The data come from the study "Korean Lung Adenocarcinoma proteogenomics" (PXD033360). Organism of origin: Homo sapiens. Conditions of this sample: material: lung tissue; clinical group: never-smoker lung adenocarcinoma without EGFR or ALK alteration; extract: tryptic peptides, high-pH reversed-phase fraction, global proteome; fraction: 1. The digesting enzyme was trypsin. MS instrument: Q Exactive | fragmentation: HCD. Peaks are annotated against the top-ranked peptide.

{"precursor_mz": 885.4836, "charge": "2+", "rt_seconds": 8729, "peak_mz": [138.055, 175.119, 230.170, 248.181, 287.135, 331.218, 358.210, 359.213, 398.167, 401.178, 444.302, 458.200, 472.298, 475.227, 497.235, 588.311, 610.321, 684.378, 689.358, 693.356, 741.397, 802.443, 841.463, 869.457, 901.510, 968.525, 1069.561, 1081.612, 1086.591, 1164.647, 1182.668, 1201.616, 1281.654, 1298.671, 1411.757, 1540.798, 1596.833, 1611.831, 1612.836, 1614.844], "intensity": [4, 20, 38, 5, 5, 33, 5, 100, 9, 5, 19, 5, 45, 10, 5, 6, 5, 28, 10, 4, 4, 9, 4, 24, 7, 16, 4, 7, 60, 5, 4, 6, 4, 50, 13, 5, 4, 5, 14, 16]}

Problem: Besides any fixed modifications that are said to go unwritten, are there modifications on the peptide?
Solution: Yes, the peptide is modified: a TMT 6/10/11-plex tag on the N-terminus.

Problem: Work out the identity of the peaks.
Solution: y1 175.119 | tag ion 230.170 | y2-NH3 287.135 | a1 331.218 | b1 359.213 | int. PDGQ 398.167 | y3-NH3 401.178 | a2 444.302 | y4-NH3 458.200 | b2 472.298 | y4 475.227 | int. PDGQV 497.235 | y5 588.311 | int. PDGQVI 610.321 | b4 684.378 | y6 689.358 | b5 741.397 | y7 802.443 | a6 841.463 | b6 869.457 | y8 901.510 | b7 968.525 | y10-NH3 1069.561 | b8 1081.612 | y10 1086.591 | b9-H2O 1164.647 | b9 1182.668 | y11 1201.616 | y12-NH3 1281.654 | y12 1298.671 | y13 1411.757

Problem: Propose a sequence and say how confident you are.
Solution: (tmt)-ELPDGQVITIGNER
Reliability: 99%
Alternatives: none found